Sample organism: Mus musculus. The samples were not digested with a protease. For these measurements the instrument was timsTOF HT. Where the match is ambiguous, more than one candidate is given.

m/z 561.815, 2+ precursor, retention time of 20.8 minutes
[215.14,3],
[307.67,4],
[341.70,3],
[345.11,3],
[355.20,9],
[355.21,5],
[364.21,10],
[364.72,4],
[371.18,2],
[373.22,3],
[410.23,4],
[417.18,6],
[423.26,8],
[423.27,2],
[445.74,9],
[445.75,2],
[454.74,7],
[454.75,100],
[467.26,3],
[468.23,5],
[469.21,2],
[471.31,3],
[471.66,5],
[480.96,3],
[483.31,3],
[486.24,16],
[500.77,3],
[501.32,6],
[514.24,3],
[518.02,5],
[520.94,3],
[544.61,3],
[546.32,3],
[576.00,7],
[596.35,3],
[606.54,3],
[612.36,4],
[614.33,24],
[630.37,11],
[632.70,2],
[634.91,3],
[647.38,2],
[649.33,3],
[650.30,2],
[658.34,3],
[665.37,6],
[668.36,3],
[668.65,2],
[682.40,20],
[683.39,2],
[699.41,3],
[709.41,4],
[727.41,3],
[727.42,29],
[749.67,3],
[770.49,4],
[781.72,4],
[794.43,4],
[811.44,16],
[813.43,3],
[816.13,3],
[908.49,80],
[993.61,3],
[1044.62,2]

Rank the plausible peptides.
TIPEKMKLY 90%

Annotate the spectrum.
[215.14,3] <b2>,
[307.67,4] <unassigned>,
[341.70,3] <y5(2+)>,
[345.11,3] <unassigned>,
[355.20,9] <int(PEK)>,
[355.21,5] <unassigned>,
[364.21,10] <unassigned>,
[364.72,4] <unassigned>,
[371.18,2] <unassigned>,
[373.22,3] <unassigned>,
[410.23,4] <unassigned>,
[417.18,6] <unassigned>,
[423.26,8] <y3>,
[423.27,2] <unassigned>,
[445.74,9] <y7-18(2+)>,
[445.75,2] <unassigned>,
[454.74,7] <unassigned>,
[454.75,100] <y7(2+)>,
[467.26,3] <unassigned>,
[468.23,5] <unassigned>,
[469.21,2] <unassigned>,
[471.31,3] <unassigned>,
[471.66,5] <unassigned>,
[480.96,3] <unassigned>,
[483.31,3] <unassigned>,
[486.24,16] <int(PEKM)>,
[500.77,3] <unassigned>,
[501.32,6] <int(KMKL)>,
[514.24,3] <unassigned>,
[518.02,5] <unassigned>,
[520.94,3] <unassigned>,
[544.61,3] <unassigned>,
[546.32,3] <unassigned>,
[576.00,7] <unassigned>,
[596.35,3] <unassigned>,
[606.54,3] <unassigned>,
[612.36,4] <unassigned>,
[614.33,24] <int(PEKMK)>,
[630.37,11] <unassigned>,
[632.70,2] <unassigned>,
[634.91,3] <unassigned>,
[647.38,2] <unassigned>,
[649.33,3] <unassigned>,
[650.30,2] <unassigned>,
[658.34,3] <unassigned>,
[665.37,6] <y5-17>,
[668.36,3] <unassigned>,
[668.65,2] <unassigned>,
[682.40,20] <y5>,
[683.39,2] <unassigned>,
[699.41,3] <unassigned>,
[709.41,4] <unassigned>,
[727.41,3] <unassigned>,
[727.42,29] <unassigned>,
[749.67,3] <unassigned>,
[770.49,4] <unassigned>,
[781.72,4] <unassigned>,
[794.43,4] <unassigned>,
[811.44,16] <y6>,
[813.43,3] <unassigned>,
[816.13,3] <unassigned>,
[908.49,80] <y7>,
[993.61,3] <unassigned>,
[1044.62,2] <unassigned>

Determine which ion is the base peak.
Assignment for m/z 454.75: y7(2+), i.e. the last 7 residues (PEKMKLY), charge 2+.

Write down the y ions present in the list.
y3, y5, y6 and y7.

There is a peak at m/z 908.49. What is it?
At m/z 908.49 the ion is y7, which denotes the last 7 residues (PEKMKLY), charge 1+.

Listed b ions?
b2.